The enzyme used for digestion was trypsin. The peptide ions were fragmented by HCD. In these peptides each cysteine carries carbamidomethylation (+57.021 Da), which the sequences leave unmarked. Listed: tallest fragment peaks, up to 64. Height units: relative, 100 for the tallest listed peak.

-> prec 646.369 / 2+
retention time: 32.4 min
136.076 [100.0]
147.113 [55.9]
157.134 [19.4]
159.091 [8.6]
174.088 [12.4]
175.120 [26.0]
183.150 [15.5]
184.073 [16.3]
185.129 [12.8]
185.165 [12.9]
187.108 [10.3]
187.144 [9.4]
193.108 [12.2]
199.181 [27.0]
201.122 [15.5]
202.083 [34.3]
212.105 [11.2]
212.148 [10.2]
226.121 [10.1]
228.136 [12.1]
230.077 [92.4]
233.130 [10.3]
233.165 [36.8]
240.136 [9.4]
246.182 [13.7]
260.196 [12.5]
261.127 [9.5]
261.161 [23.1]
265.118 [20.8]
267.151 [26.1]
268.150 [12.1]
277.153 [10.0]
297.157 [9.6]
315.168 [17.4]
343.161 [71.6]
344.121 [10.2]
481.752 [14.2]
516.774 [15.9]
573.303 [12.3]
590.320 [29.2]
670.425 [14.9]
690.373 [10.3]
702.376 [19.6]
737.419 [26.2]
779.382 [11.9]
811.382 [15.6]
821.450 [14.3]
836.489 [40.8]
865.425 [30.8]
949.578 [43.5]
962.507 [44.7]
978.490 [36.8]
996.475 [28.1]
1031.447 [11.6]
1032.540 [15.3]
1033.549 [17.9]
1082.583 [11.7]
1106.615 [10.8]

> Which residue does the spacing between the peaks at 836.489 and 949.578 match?
Gap: 113.089 | Match: leucine or isoleucine (L/I) | Residue mass: 113.084

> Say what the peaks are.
[(136.076, "imm(Y)"), (147.113, "y1"), (202.083, "a2"), (230.077, "b2"), (246.182, "y2"), (315.168, "a3"), (343.161, "b3"), (737.419, "y6"), (836.489, "y7"), (949.578, "y8")]

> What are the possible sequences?
NDILVNTYLVK
Match confidence: almost certain

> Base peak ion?
m/z 136.076 represents imm(Y), namely the immonium ion of tyrosine.